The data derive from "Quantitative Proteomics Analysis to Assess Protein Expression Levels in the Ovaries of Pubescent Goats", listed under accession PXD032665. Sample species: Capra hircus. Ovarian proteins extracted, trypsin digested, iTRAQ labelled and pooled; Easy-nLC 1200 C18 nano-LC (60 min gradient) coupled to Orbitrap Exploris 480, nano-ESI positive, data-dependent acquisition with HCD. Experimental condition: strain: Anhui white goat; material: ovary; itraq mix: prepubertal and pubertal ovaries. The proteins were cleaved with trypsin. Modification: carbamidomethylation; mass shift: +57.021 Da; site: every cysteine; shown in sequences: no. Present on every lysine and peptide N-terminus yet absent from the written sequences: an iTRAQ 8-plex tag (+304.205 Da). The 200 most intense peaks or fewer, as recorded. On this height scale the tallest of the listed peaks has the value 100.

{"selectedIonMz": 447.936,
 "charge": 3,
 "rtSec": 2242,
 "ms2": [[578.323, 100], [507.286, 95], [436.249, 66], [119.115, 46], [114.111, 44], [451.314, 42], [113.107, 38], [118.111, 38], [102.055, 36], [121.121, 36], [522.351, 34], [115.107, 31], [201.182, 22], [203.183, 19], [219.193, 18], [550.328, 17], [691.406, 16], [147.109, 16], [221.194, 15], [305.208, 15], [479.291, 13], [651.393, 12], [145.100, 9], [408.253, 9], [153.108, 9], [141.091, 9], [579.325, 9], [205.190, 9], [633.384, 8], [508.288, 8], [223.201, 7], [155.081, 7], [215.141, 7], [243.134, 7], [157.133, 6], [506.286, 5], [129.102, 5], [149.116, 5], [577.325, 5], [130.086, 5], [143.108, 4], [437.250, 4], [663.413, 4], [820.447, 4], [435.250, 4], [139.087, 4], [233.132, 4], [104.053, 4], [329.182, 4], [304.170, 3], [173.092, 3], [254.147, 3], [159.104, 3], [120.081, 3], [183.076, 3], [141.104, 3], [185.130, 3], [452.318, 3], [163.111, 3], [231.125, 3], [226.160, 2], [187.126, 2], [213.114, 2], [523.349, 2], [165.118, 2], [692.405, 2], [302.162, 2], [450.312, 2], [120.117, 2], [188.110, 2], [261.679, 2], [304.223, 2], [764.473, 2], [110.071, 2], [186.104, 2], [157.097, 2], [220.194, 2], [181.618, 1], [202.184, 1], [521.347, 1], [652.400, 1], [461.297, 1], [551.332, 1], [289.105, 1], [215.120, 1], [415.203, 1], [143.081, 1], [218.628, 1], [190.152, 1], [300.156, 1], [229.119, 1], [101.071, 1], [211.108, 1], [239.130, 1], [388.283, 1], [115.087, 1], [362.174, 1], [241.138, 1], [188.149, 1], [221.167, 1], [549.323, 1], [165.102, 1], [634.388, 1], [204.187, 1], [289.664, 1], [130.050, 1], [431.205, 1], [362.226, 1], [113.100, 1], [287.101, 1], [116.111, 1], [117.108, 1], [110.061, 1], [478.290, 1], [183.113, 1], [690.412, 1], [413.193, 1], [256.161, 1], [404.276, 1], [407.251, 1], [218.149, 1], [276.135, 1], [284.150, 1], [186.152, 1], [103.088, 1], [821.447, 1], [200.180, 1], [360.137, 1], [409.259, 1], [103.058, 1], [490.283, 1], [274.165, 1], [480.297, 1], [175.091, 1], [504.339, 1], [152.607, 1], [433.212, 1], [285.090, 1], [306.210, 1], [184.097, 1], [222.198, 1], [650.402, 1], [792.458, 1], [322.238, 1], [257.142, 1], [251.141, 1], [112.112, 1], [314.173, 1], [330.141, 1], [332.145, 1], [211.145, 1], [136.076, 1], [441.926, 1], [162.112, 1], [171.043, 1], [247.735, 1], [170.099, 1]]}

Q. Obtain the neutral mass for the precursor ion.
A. The expression (m/z − 1.00728) × 3 evaluates to 1340.786 Da.

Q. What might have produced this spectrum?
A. MAALEAK, confident, 99%

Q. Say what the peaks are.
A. 102.055 (imm. E) | 103.058 (imm. E M+1) | 104.053 (imm. M) | 113.107 (reporter ion) | 114.111 (reporter ion) | 115.087 (int(AA-CO)) | 115.107 (reporter ion) | 116.111 (reporter ion) | 117.108 (reporter ion) | 118.111 (reporter ion) | 119.115 (reporter ion) | 120.117 (reporter ion) | 121.121 (reporter ion) | 143.081 (int(AA)) | 226.160 (y1++) | 261.679 (y2++) | 305.208 (whole tag) | 306.210 (whole tag M+1) | 408.253 (a1+) | 409.259 (a1+ M+1) | 436.249 (b1+) | 437.250 (b1+ M+1) | 451.314 (y1+) | 452.318 (y1+ M+1) | 479.291 (a2+) | 480.297 (a2+ M+1) | 504.339 (y2-H2O+) | 507.286 (b2+) | 508.288 (b2+ M+1) | 522.351 (y2+) | 550.328 (a3+) | 551.332 (a3+ M+1) | 578.323 (b3+) | 579.325 (b3+ M+1) | 633.384 (y3-H2O+) | 634.388 (y3-H2O+ M+1) | 651.393 (y3+) | 652.400 (y3+ M+1) | 663.413 (a4+) | 691.406 (b4+) | 692.405 (b4+ M+1) | 764.473 (y4+) | 820.447 (b5+) | 821.447 (b5+ M+1)

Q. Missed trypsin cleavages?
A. Zero missed sites.